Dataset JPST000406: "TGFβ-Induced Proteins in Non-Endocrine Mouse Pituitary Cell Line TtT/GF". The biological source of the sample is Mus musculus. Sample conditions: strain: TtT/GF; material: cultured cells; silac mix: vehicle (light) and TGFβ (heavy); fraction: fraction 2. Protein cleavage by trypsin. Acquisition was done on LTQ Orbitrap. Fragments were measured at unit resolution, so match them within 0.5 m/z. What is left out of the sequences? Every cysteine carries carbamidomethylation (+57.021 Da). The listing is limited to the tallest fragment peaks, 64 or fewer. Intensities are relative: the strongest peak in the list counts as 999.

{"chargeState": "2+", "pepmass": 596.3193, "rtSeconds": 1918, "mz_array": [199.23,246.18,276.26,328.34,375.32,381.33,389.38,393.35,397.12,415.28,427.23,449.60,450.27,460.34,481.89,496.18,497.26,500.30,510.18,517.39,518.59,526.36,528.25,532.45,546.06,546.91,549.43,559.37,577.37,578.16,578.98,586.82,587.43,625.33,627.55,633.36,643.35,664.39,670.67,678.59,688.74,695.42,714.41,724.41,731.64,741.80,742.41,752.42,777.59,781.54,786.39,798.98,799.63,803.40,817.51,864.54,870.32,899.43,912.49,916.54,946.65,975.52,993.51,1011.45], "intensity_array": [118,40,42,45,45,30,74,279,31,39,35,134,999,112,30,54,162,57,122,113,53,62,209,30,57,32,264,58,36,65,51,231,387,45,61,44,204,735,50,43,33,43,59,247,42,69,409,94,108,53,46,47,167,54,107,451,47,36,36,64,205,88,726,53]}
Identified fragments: 276.26 (b2), 393.35 (y7-H2O²⁺), 559.37 (b5), 587.43 (p-H2O²⁺), 633.36 (y5), 899.43 (y8-NH3), 916.54 (y8)
Potential peptides:
#1 FQLLGEDTLR [40%]
#2 something else [60%]